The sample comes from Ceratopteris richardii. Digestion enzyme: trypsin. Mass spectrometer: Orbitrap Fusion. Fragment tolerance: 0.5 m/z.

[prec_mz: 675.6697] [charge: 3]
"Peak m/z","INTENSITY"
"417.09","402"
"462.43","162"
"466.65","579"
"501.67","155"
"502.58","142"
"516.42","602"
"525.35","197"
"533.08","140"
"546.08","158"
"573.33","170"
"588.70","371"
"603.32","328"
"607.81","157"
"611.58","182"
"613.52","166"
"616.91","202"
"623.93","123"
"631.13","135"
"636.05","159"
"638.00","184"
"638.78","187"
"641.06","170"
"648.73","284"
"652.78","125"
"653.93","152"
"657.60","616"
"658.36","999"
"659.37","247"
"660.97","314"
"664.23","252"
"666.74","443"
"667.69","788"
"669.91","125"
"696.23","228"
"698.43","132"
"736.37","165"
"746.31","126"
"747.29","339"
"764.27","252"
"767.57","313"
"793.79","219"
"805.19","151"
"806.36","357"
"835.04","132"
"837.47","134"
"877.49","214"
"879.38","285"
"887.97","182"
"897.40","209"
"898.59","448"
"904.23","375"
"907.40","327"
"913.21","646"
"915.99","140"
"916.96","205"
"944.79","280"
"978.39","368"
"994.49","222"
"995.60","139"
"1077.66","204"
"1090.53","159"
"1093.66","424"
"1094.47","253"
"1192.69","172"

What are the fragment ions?
b8++ at 417.09 | b9++ at 466.65 | b10++ at 516.42 | y4 or b6 at 533.08 | b11++ at 573.33 | b12++ at 616.91 | prec-H2O+++ at 669.91 | b7 at 696.23 | y12++ or b14++ at 747.29 | y16++ at 915.99 | y17++ at 944.79 | y8 at 994.49 | y8 13C at 995.60 | y9 at 1093.66 | y9 13C at 1094.47 | y10 at 1192.69

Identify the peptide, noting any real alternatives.
* HGGPPSYHVVNSLFEQTR [almost certain, 99%]

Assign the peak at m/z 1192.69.
Identity of m/z 1192.69: y10 - the last 10 residues (VVNSLFEQTR), charge 1+.

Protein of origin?
Pathogen-related protein (KP509_34G072100, A0A8T2QMU5), residues 58 to 75; the same sequence is also encoded elsewhere (other genes: 3).

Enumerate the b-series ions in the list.
b7, b8, b9, b10, b11 and b12.